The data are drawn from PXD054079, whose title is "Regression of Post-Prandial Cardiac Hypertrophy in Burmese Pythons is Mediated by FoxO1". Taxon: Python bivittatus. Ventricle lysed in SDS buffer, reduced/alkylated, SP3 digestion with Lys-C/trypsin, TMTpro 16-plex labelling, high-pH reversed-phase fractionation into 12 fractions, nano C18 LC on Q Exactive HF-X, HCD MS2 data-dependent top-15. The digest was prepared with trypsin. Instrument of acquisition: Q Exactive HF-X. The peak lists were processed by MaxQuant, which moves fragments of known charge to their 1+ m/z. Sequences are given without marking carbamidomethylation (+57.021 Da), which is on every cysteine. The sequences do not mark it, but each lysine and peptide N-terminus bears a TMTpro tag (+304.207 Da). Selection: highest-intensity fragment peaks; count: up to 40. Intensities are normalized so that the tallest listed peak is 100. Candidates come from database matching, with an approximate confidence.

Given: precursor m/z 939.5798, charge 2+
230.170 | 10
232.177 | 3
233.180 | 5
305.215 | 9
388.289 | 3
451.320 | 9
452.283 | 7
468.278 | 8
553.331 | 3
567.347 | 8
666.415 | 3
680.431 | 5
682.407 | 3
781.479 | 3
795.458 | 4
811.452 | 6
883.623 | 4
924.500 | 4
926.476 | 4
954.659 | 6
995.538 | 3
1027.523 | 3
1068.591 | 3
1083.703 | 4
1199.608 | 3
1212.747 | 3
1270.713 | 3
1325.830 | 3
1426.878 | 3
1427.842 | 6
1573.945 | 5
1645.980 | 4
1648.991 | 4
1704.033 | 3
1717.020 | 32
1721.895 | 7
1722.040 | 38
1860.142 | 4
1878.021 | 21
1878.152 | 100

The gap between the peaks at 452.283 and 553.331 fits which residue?
A difference of 101.048 is observed; it matches threonine (T), residue mass 101.048.

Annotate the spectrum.
1878.152 -> prec | 305.215 -> whole tag | 451.320 -> y1 | 452.283 -> b1 | 954.659 -> y3 | 1427.842 -> b7 | 883.623 -> y2 | 795.458 -> b4 | 924.500 -> b5 | 1083.703 -> y4 | 553.331 -> b2 | 1212.747 -> y5 | 1325.830 -> y6 | 995.538 -> b6 | 1426.878 -> y7 | 666.415 -> b3

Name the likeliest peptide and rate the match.
1. FTLEEAKK (very high)

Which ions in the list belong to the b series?
b1, b2, b3, b4, b5, b6 and b7.